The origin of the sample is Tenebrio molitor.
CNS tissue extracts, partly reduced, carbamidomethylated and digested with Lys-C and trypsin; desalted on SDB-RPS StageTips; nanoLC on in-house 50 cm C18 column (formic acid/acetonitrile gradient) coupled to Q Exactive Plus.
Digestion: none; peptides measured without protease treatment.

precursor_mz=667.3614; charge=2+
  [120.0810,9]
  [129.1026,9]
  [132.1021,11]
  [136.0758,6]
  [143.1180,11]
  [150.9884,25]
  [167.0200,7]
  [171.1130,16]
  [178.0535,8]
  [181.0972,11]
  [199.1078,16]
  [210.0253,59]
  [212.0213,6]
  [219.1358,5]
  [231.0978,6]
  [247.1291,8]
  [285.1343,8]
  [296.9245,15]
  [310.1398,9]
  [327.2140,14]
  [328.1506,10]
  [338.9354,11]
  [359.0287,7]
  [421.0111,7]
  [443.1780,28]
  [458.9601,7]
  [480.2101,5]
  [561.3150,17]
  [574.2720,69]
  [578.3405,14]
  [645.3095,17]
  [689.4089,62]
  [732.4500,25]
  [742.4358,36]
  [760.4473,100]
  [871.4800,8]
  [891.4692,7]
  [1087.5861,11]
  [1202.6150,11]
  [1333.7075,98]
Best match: GIRYAKAPTEDL
Match confidence: high
Modifications: none
Formula: C59H96N16O19
Theoretical neutral mass: 1332.7038 Da
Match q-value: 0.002
Matched peaks:
* 132.1021 = y1
* 136.0758 = imm(Y)
* 143.1180 = a2
* 171.1130 = b2
* 181.0972 = int(PT-H2O)
* 199.1078 = int(PT)
* 231.0978 = int(TE)
* 247.1291 = y2
* 310.1398 = int(PTE-H2O)
* 327.2140 = b3
* 328.1506 = int(PTE)
* 443.1780 = int(PTED)
* 561.3150 = b5
* 574.2720 = y5
* 645.3095 = y6
* 689.4089 = b6
* 732.4500 = a7
* 742.4358 = b7-H2O
* 760.4473 = b7
* 1087.5861 = b10
* 1202.6150 = b11
* 1333.7075 = prec